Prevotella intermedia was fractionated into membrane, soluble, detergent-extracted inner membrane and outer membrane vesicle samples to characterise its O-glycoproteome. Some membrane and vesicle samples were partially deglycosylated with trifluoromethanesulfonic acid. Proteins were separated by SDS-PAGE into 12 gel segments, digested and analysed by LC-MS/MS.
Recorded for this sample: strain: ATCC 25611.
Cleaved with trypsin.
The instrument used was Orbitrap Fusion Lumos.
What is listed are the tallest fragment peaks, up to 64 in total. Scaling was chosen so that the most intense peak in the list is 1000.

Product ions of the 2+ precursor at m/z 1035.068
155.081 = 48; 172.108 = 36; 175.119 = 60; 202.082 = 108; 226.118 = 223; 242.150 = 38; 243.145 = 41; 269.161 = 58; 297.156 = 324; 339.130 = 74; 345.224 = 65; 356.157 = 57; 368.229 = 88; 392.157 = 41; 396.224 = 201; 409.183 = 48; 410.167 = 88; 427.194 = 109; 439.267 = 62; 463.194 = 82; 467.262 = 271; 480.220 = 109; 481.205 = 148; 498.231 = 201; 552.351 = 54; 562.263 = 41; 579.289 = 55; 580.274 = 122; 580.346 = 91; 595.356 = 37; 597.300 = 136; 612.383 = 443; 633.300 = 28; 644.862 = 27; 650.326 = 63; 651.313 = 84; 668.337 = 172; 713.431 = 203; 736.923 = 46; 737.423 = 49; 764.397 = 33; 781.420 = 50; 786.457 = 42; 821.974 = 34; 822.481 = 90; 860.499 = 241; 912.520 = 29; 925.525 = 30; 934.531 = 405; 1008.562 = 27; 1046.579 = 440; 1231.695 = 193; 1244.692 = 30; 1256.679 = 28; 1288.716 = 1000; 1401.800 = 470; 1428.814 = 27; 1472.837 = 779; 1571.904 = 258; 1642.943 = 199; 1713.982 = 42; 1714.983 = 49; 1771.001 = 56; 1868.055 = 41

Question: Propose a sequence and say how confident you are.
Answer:
* SNPGAAVAIGK(+57.02)WFTPGLGLR 90%

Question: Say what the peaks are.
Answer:
int. PG: 155.081
y1: 175.119
b2: 202.082
int. PGA: 226.118
int. AAV: 242.150
int. GK(+57.02): 243.145
int. PGAA: 297.156
b4-NH3: 339.130
y3: 345.224
b4: 356.157
int. PGAAV: 396.224
b5-H2O: 409.183
b5-NH3: 410.167
b5: 427.194
int. PGAAVA: 467.262
b6-H2O: 480.220
b6-NH3: 481.205
b6: 498.231
b7-H2O: 579.289
b7-NH3: 580.274
y6-NH3: 595.356
b7: 597.300
y6: 612.383
y11(2+): 644.862
b8-H2O: 650.326
b8-NH3: 651.313
b8: 668.337
y7: 713.431
y13(2+): 736.923
y13(2+) iso1: 737.423
b9-NH3: 764.397
b9: 781.420
y14(2+): 786.457
y15(2+): 821.974
y8: 860.499
y18-H2O(2+): 925.525
y18(2+): 934.531
y9: 1046.579
y10: 1231.695
y11: 1288.716
y12: 1401.800
y13: 1472.837
y14: 1571.904
y15: 1642.943
y16: 1713.982
y16 iso1: 1714.983
y17: 1771.001
y18: 1868.055

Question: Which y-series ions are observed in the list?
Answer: y1, y3, y6, y7, y8, y9, y10, y11, y12, y13, y14, y15, y16, y17 and y18.

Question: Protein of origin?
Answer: Cell envelope biogenesis protein OmpA (CTM50_06640, A0A2D3NBJ3), residues 65 to 84 (shared; other genes: 5).

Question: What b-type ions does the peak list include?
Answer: b2, b4, b5, b6, b7, b8 and b9.